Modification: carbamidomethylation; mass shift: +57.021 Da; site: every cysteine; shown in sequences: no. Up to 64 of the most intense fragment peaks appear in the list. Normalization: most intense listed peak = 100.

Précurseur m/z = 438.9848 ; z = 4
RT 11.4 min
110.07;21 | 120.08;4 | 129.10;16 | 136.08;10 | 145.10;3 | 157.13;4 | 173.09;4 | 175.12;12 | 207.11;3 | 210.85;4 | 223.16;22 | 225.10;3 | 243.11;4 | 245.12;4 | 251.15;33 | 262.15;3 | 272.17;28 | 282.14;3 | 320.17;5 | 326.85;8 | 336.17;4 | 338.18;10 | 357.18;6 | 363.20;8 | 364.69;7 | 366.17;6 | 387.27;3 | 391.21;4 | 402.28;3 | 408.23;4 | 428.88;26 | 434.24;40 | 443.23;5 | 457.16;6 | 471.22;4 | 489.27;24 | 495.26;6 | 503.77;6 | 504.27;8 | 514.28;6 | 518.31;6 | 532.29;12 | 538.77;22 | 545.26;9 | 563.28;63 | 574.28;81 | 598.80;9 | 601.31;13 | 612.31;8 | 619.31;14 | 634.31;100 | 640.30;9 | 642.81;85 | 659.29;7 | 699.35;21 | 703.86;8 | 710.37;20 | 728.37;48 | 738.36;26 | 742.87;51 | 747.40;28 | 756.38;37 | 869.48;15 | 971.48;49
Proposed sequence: HLPPSHLSHLAEATSR [99%]
Calculated monoisotopic mass: 1751.9067 Da
Precursor error: +1.9 ppm
From protein: Uncharacterized protein (PPAR00522_LOCUS21450, A0A7S0VSX0)
Protein positions: 252-267
Observed mass: 1751.910 Da
Order not shown by the fragments: H1-L2, P3-S5, H6-L7
Peak identities:
mz,ion
110.07,immonium H
145.10,AT-CO internal
173.09,AT internal
175.12,y1
223.16,a2
225.10,SH internal
245.12,y2-NH3
251.15,b2
262.15,y2
282.14,y5 2+
320.17,SHL-H2O internal
336.17,b9 3+
338.18,SHL internal
363.20,y3
434.24,y4
503.77,b9 2+
504.27,b9 2+ isotope
514.28,b5-H2O
532.29,b5
545.26,y5-H2O
563.28,y5
634.31,y6
742.87,y14-H2O 2+
747.40,y7
869.48,b8
971.48,y9

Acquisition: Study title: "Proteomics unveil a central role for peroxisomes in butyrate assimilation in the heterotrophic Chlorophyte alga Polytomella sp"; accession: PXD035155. Sample: Polytomella sp. SAG 198.80. Experimental condition: strain: SAG 198.80; material: cells; medium: HBP medium with butyrate (1 gC/L); time: exponential growth phase. Enzymatic digestion was performed using trypsin. Acquisition was done on Q Exactive HF.